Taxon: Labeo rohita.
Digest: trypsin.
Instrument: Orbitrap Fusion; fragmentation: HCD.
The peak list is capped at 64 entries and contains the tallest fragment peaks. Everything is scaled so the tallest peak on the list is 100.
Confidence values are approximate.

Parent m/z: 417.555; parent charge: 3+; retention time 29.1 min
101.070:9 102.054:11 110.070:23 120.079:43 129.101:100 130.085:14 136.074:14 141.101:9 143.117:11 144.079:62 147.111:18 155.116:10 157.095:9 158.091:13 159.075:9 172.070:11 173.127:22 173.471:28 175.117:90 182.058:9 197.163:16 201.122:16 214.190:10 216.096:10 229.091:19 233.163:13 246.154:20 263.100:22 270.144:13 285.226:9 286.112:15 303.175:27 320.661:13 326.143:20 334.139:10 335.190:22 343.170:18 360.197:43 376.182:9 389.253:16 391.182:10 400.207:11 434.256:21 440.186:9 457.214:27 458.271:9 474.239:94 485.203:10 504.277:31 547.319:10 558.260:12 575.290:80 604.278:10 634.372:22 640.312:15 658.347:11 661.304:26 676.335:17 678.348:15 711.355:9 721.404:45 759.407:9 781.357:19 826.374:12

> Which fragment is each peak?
{"175.117": "y1 +R", "246.154": "y2 +A", "360.197": "y3 +N", "474.239": "y4 +N", "575.290": "y5 +T", "676.335": "y6 +T", "389.253": "b3 +KIF", "504.277": "b4 +D", "158.091": "y1-NH3", "343.170": "y3-NH3", "457.214": "y4-NH3", "558.260": "y5-NH3", "658.347": "b6-H2O", "759.407": "b7-H2O", "214.190": "a2", "334.139": "FDA internal", "376.182": "IFD internal", "120.079": "immonium F"}

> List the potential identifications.
KIFDATTNNAR
Confidence: 0.99

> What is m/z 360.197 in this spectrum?
m/z 360.197 represents y3, namely the last 3 residues (NAR), charge 1+.

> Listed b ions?
b3 and b4.

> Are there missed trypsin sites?
1, after K1.

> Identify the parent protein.
Type I cytoskeletal 18 (ROHU_030168, A0A498L7I0), residues 146 to 156.